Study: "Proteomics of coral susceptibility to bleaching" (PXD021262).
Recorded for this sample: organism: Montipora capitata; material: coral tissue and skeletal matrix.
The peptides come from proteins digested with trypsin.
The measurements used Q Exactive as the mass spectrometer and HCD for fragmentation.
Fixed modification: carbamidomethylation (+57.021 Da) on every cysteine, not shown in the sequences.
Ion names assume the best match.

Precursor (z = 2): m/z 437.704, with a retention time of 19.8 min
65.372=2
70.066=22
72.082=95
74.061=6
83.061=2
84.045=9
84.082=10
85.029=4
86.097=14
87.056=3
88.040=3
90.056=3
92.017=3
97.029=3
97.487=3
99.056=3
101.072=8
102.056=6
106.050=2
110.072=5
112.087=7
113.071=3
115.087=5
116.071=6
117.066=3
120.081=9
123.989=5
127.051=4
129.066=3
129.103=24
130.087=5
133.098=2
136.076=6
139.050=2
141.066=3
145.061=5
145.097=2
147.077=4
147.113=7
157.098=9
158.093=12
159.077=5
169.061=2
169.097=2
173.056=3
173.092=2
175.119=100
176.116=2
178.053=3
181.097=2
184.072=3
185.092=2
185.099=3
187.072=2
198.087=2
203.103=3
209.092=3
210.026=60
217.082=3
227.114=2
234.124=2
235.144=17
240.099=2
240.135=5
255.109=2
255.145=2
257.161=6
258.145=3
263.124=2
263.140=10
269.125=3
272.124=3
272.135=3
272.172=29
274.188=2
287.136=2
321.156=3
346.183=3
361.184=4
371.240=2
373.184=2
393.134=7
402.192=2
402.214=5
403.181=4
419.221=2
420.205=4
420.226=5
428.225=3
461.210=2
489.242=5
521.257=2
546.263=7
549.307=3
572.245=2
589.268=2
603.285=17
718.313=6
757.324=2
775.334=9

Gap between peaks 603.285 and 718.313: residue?
Here the gap is 115.028, a match for aspartate (D) with its residue mass of 115.027.

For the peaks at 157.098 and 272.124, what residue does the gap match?
The gap amounts to 115.026; the matching residue is aspartate (D) at residue mass 115.027.

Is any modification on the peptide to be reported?
Modifications to report: none.

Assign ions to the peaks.
y1 (175.119), y3 (361.184), y5 (489.242), y6 (546.263), y7 (603.285), y8 (718.313), y9 (775.334), b2 (157.098), b3 (272.124), y1-NH3 (158.093), y2-H2O (272.135), y9-H2O (757.324), a2 (129.103), internal GA-CO (101.072), internal GA (129.066), internal GD-CO (145.061), internal AD-CO (159.077), internal GD (173.056), internal AD (187.072), V immonium (72.082), D immonium (88.040), R-NH3 immonium (112.087)

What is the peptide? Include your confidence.
1. VGDGGGAADR | almost certain

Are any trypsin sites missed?
Zero.

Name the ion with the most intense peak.
The peak at m/z 175.119 is y1: the last residue (R), charge 1+.